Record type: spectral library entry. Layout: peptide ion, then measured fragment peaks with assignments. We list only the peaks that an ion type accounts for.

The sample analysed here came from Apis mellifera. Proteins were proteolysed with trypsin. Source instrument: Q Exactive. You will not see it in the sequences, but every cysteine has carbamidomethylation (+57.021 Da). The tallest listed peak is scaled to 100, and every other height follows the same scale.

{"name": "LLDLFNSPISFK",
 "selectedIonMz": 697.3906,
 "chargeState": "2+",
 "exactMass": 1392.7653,
 "peaks": [[120.0810,67,"imm. F"],[129.1026,55,"y1-H2O"],[130.0865,16,"y1-NH3"],[147.1128,24,"y1"],[173.1287,19,"internal-IS-CO"],[199.1806,100,"a2"],[201.1229,35,"internal-IS"],[227.1748,35,"b2"],[229.1183,32,"internal-LD"],[233.1643,29,"internal-LF-CO"],[261.1609,17,"internal-LF"],[294.1806,11,"y2"],[298.1768,9,"internal-SPI"],[342.2025,90,"b3"],[381.2130,53,"y3"],[591.3541,61,"y5"],[678.3826,50,"y6"],[792.4236,77,"y7"],[939.4930,98,"y8"],[1052.5779,14,"y9"],[1149.5945,9,"y10-H2O"],[1150.5687,12,"y10-NH3"],[1167.5981,88,"y10"]]}
Posterior probability: 99%